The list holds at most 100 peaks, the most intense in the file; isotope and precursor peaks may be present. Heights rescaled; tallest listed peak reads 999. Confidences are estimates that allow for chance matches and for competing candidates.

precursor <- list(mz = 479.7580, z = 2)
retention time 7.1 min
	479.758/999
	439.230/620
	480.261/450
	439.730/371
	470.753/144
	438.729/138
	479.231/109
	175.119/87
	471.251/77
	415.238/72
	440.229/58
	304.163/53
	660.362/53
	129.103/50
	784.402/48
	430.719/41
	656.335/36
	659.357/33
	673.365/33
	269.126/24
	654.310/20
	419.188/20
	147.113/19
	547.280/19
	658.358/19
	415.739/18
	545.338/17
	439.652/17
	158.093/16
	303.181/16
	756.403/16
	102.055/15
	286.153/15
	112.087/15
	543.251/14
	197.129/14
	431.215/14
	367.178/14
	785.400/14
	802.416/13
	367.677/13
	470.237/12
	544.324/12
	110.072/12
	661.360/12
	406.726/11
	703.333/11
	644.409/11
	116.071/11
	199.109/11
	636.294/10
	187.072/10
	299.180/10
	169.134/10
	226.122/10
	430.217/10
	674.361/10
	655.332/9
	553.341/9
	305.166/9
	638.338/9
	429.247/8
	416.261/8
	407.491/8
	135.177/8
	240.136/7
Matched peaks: 102.055 a1 | 112.087 immonium R-NH3 | 158.093 y1-NH3 | 175.119 y1 | 269.126 b2-NH3 | 286.153 b2 | 303.181 y2 | 406.726 y6-NH3++ | 415.238 y6++ | 415.739 y6++ isotope | 416.261 y3 | 470.753 p-H2O++ | 471.251 p-H2O++ isotope | 479.758 p++ | 480.261 p++ isotope | 543.251 b4 | 544.324 y4 | 638.338 b5-H2O | 656.335 b5 | 673.365 y5 | 756.403 a6 | 784.402 b6 | 785.400 b6 isotope
Plausible peptides: {"EREQLQR": "confident, 99%"}
Elemental formula: C38H67N15O14
Calculated mass: 957.4992 Da
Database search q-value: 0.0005
Protein match: Transcriptional regulator, TetR family (SAMN02745219_00722, A0A1M6CQX2)
Precursor neutral mass: 957.501 Da
Order not shown by the fragments: none

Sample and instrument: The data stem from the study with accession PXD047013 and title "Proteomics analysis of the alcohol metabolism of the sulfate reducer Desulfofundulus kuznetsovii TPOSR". Sample origin: Desulfofundulus sp. TPOSR. Sample conditions: strain: TPOSR (DSM 110707); genome: GCF_011393055.1; material: cells; treatment: lactate (20 mM) as electron donor; time: mid-exponential phase. Enzyme used for proteolysis: trypsin. Acquisition: HCD on Orbitrap Exploris 480.